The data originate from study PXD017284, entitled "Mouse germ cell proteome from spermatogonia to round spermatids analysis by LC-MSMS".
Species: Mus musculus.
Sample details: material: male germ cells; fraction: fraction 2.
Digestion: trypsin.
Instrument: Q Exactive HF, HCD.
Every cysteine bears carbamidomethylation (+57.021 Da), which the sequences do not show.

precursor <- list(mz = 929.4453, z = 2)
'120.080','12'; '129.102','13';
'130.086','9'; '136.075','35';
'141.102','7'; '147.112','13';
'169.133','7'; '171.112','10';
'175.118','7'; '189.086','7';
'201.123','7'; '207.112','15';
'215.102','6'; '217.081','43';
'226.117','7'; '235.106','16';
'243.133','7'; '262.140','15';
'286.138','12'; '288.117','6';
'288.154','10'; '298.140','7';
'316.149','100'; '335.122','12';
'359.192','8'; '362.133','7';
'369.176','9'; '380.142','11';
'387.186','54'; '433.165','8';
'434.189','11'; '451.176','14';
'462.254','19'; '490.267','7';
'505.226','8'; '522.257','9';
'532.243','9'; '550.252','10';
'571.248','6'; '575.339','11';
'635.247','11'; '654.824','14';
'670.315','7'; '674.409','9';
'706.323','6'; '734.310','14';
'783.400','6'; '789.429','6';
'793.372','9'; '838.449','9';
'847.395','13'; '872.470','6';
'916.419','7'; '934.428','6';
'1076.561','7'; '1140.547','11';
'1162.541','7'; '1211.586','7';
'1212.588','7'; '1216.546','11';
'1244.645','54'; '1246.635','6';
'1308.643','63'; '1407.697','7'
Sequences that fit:
  TDVAYPAGFM[Oxidation]DVISIDK (99%)
Bond coverage: 12 of 16 | Protein match: 40S ribosomal protein S4 (Rps4l, Q3V1Z5) | Location: 78-94 | Protein's organism: Mus musculus | Precursor neutral mass: 1856.876 Da
Annotation: imm. F 120.08, y1-H2O+ 129.10, y1-NH3+ 130.09, imm. Y 136.08, y1+ 147.11, internal-VA 171.11, a2+ 189.09, internal-IS 201.12, internal-AY-CO 207.11, internal-DV 215.10, b2+ 217.08, internal-PAG 226.12, internal-AY 235.11, y2+ 262.14, internal-DVA 286.14, a3+ 288.15, b3-H2O+ 298.14, b3+ 316.15, a4+ 359.19, b4-H2O+ 369.18, b4+ 387.19, y4+ 462.25, a5+ 522.26, b5-H2O+ 532.24, b5+ 550.25, y5+ 575.34, internal-PAGFM[Oxidation]D 635.25, y12++ 654.82, y6+ 674.41, y7+ 789.43, y8-CH4SO+ 872.47, y10-CH4SO+ 1076.56, y10+ 1140.55, y11+ 1211.59, y11+ isotope 1212.59, y12-CH4SO+ 1244.65, y12+ 1308.64